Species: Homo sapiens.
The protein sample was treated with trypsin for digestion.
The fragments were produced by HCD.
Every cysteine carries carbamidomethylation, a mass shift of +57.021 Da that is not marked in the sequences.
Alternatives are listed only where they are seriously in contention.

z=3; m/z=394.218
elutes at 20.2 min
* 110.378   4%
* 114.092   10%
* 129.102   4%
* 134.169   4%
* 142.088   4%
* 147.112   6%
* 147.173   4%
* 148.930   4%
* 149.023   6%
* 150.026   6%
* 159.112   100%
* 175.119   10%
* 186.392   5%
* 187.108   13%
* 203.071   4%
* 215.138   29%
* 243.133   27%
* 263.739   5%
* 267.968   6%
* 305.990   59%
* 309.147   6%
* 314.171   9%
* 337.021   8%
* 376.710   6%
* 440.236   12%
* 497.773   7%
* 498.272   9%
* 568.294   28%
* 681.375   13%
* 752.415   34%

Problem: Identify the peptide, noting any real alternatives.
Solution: SVLEALQQHR (confidence 0.99)

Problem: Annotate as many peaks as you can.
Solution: a2 at 159.112 | y1 at 175.119 | b2 at 187.108 | internal LE-CO at 215.138 | internal LE at 243.133 | internal LEA at 314.171 | y6^2 at 376.710 | y3 at 440.236 | y8^2 at 497.773 | y4 at 568.294 | y5 at 681.375 | y6 at 752.415

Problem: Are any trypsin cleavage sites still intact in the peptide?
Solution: It has none.

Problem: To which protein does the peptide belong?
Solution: Endonuclease 8-like 1 (NEIL1, Q96FI4), residues 196 to 205.

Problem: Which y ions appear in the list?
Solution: y1, y3, y4, y5, y6 and y8.